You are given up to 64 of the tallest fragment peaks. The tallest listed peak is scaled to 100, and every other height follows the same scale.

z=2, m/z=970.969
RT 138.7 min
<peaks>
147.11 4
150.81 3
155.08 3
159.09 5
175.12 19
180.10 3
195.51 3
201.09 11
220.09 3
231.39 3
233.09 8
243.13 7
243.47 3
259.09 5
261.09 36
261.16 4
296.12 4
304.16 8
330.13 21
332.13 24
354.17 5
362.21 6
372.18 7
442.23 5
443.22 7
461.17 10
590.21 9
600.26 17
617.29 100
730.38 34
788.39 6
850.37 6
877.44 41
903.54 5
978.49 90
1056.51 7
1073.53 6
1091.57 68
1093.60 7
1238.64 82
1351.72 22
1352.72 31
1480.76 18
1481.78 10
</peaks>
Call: MEAEELFLTFLPSEER
Posterior probability: 99%
Molecular formula: C87H133N19O29S
Monoisotopic mass: 1939.9237 Da
Bonds covered: 12 of 15
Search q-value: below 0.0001
Protein: Cis/trans isomerase (cti, Q6MMH8)
Taxon: Bdellovibrio bacteriovorus
Observed mass: 1939.923 Da
Residues the ladder does not order: M1-E2, P12-E14
Explained peaks:
y1	175.12
int EA	201.09
a2	233.09
int EL	243.13
int EE	259.09
b2	261.09
int LF	261.16
y2	304.16
int EAE	330.13
b3	332.13
int EEL-H2O	354.17
int FLT	362.21
int EEL	372.18
int AEEL	443.22
b4	461.17
b5	590.21
y5-NH3	600.26
y5	617.29
y6	730.38
y7	877.44
y8	978.49
y9	1091.57
y10	1238.64
y11	1351.72
y11 M+1	1352.72
y12	1480.76

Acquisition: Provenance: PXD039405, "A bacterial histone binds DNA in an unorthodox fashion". The sample: organism: Bdellovibrio bacteriovorus; material: cells; extract: whole cell extract; method: Q Exactive, HCD, 120 min gradient. Protease used: trypsin. Fragmented using HCD.